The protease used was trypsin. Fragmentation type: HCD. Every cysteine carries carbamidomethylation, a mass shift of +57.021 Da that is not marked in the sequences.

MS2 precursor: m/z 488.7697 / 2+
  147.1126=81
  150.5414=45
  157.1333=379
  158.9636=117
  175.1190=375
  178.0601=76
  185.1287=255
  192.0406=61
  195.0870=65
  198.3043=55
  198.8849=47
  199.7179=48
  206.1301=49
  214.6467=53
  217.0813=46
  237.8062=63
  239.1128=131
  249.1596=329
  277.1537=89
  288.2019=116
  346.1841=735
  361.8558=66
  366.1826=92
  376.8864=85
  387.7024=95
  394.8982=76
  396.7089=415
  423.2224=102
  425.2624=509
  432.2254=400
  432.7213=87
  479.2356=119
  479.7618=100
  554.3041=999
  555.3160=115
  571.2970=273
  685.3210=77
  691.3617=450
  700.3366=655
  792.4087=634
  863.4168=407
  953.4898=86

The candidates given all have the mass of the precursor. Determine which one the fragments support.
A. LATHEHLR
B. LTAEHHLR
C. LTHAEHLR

Result: A, LATHEHLR. Tally of matched b and y ions: 10 for A, 6 for B and 5 for C.

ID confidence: 99%
Identified fragments: 175.12 is y1 | 288.20 is y2 | 425.26 is y3 | 554.30 is y4 | 691.36 is y5 | 346.18 is y5^2+ | 792.41 is y6 | 396.71 is y6^2+ | 432.23 is y7^2+ | 185.13 is b2 | 387.70 is y6-H2O^2+ | 423.22 is y7-H2O^2+ | 157.13 is a2 | 479.76 is precursor-H2O^2+ | 239.11 is TH internal